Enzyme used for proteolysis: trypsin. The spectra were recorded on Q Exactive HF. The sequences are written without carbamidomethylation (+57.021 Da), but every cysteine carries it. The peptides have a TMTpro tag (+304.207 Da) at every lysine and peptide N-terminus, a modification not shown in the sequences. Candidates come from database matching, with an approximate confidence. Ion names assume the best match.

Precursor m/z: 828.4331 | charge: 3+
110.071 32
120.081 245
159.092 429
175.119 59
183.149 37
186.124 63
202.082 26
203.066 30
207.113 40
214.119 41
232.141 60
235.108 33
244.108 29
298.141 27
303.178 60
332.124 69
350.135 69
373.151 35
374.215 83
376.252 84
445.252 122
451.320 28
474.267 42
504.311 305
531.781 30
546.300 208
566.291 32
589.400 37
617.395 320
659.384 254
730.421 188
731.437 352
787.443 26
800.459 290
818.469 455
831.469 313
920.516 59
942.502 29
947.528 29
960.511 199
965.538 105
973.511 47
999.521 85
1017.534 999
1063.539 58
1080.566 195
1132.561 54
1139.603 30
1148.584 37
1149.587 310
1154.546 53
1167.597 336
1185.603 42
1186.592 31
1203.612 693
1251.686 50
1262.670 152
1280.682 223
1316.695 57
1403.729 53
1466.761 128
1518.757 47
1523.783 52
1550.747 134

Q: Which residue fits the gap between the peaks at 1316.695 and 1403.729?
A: Subtraction gives 87.034, which matches the residue mass of serine (S) (87.032).

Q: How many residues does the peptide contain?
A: Peptide length = 21 residues.

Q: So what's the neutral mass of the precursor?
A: It is 2482.277 Da, since (m/z − 1.00728) × 3 gives that value.

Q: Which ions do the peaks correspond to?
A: 175.12 is y(1)+ +R, 232.14 is y(2)+ +G, 303.18 is y(3)+ +A, 374.22 is y(4)+ +A, 445.25 is y(5)+ +A, 546.30 is y(6)+ +T, 659.38 is y(7)+ +L, 730.42 is y(8)+ +A, 831.47 is y(9)+ +T, 960.51 is y(10)+ +E, 1017.53 is y(11)+ +G, 1203.61 is y(12)+ +W, 1316.70 is y(13)+ +L, 1403.73 is y(14)+ +S, 1518.76 is y(15)+ +D, 376.25 is b(1)+ +A, 504.31 is b(2)+ +Q, 617.40 is b(3)+ +I, 731.44 is b(4)+ +N, 818.47 is b(5)+ +S, 965.54 is b(6)+ +F, 1080.57 is b(7)+ +D, 1167.60 is b(8)+ +S, 1280.68 is b(9)+ +L, 1466.76 is b(10)+ +W, 1523.78 is b(11)+ +G, 942.50 is y(10)-H2O+, 999.52 is y(11)-H2O+, 1185.60 is y(12)-H2O+, 1186.59 is y(12)-NH3+, 800.46 is b(5)-H2O+, 947.53 is b(6)-H2O+, 1063.54 is b(7)-NH3+, 1149.59 is b(8)-H2O+, 1262.67 is b(9)-H2O+, 589.40 is a(3)+, 1139.60 is a(8)+, 202.08 is internal NS, 203.07 is internal DS, 207.11 is internal SF-CO, 214.12 is internal AAA, 235.11 is internal SF, 244.11 is internal WG, 332.12 is internal SFD-H2O, 350.14 is internal SFD, 373.15 is internal WGE, 120.08 is imm. F, 159.09 is imm. W

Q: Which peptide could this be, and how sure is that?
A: AQINSFDSLWGETALTAAAGR
Posterior probability: 0.99
Runners-up: none